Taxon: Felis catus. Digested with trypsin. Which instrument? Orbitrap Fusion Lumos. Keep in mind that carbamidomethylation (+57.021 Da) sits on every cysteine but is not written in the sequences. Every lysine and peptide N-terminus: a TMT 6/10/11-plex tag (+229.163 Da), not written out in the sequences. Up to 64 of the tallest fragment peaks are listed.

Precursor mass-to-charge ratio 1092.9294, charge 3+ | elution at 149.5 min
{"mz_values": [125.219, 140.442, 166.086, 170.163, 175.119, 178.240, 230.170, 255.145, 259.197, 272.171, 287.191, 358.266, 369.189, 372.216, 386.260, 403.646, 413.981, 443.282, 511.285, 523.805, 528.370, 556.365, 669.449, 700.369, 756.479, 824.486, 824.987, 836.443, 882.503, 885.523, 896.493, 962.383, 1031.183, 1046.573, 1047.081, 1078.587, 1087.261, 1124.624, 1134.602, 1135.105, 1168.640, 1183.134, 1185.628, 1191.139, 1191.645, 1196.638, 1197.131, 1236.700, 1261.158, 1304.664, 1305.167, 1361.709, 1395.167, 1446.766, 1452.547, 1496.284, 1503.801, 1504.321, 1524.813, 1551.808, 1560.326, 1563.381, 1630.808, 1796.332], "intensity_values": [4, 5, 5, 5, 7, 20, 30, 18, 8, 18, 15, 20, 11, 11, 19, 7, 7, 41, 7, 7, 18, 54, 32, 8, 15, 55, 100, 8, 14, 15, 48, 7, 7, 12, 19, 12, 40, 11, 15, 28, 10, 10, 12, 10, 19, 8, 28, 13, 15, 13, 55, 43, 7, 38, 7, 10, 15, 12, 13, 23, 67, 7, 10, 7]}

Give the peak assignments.
y1 +R 175.119, y2 +P 272.171, y6 700.369, y8 +PV 896.493, y11 +LNI 1236.700, y15++ 824.486, y19++ 1046.573, y22++ +GNE 1196.638, y23++ +E 1261.158, y24++ +S 1304.664, b1 +G 287.191, b2 +V 386.260, b3 +G 443.282, b4 +I 556.365, b5 +I 669.449, b6 +S 756.479, b7 +E 885.523, b10 +GNE 1185.628, b20++ 1134.602, b21++ +I 1191.139, y2-NH3 255.145, y3-NH3 369.189, a1 259.197, a2 358.266, a4 528.370, prec-NH3+++ 1087.261, int. PVSQV 511.285, whole tag 230.170, y15++ isotope 824.987, y19++ isotope 1047.081, b20++ isotope 1135.105, b21++ isotope 1191.645

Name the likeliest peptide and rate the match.
GVGIISEGNETVEDIAARLNIPVSQVNPR, 99%

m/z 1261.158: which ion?
At m/z 1261.158: y23++, corresponding to the last 23 residues (EGNETVEDIAARLNIPVSQVNPR), charge 2+.

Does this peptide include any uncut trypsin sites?
1, on the C-terminal side of R18.

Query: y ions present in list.
y1, y2, y6, y8, y11, y15, y19, y22, y23 and y24.

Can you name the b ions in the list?
b1, b2, b3, b4, b5, b6, b7, b10, b20 and b21.